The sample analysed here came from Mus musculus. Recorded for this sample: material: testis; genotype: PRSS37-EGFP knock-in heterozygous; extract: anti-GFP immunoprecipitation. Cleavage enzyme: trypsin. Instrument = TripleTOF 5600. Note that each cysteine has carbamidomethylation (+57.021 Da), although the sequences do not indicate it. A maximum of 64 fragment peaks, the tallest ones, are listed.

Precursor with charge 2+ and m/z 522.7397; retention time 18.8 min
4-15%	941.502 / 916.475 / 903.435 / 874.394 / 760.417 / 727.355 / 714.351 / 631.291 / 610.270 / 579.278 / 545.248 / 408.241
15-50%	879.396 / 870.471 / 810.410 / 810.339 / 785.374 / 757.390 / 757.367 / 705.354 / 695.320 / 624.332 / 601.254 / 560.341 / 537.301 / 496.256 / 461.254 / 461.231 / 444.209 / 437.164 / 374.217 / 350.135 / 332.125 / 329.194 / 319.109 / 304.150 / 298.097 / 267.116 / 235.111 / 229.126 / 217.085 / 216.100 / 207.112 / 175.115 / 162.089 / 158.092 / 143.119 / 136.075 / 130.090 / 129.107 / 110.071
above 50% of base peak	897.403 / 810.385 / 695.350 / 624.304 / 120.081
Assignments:
120.081 immonium F
136.075 immonium Y
158.092 y1-NH3
207.112 a2
216.100 internal SQ
229.126 y2-NH3
235.111 b2
304.150 y5-NH3²⁺
332.125 b3-H2O
350.135 b3
374.217 y3
461.254 y4
624.304 y5
695.350 y6
810.385 y7
879.396 y8-H2O
897.403 y8
Possible peptides:
#1 FSDAYSQAR	99%
Elemental formula: C45H65N13O16; Theoretical neutral mass: 1043.4672 Da; Error: -2.3 ppm; Explained intensity: 46%; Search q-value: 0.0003; Protein match: Mitochondria-eating protein (Spata18, Q0P557); Position in protein: 304-312; Residues the ladder does not order: Q7-R9